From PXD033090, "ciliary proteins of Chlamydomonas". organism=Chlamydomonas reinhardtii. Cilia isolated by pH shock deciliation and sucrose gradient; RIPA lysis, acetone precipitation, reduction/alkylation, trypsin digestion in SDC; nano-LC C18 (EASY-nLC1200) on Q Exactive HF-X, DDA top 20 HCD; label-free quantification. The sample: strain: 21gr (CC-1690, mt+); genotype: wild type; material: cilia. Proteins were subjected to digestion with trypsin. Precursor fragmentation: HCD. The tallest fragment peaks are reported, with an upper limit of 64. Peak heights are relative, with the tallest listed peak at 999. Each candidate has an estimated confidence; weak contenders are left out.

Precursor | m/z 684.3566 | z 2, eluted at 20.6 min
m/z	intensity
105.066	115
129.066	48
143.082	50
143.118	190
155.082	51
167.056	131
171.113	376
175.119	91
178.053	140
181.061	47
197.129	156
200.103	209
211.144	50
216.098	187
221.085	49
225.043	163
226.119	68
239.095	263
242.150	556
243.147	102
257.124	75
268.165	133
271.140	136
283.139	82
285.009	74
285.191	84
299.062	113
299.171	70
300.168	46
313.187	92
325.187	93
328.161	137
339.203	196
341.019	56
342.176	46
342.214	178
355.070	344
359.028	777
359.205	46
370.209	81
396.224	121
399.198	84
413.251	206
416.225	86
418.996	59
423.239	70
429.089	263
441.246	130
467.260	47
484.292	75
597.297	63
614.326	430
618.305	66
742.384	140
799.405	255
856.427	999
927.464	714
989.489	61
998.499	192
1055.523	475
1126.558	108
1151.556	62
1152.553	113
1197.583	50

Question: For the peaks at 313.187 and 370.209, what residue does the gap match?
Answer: The match is glycine (G): gap 57.022, residue mass 57.021.

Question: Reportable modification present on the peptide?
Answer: No, none.

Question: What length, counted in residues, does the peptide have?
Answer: 17 residues long.

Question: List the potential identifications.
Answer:
#1 GLAAGAAGGGAPTGPSR [99%]

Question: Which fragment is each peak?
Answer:
int. AG 129.07
int. AA 143.08
a(2) 143.12
int. GP 155.08
b(2) 171.11
y(1) 175.12
int. AAG 200.10
int. GAP 226.12
b(3) 242.15
int. GAAG 257.12
int. AAGA 271.14
int. GGAP 283.14
a(4) 285.19
b(4) 313.19
y(3)-NH3 342.18
a(5) 342.21
y(3) 359.21
b(5) 370.21
y(4)-NH3 399.20
a(6) 413.25
y(4) 416.23
b(6)-H2O 423.24
b(6) 441.25
y(6)-NH3 597.30
y(6) 614.33
y(8) 742.38
y(9) 799.41
y(10) 856.43
y(11) 927.46
y(12) 998.50
y(13) 1055.52
y(14) 1126.56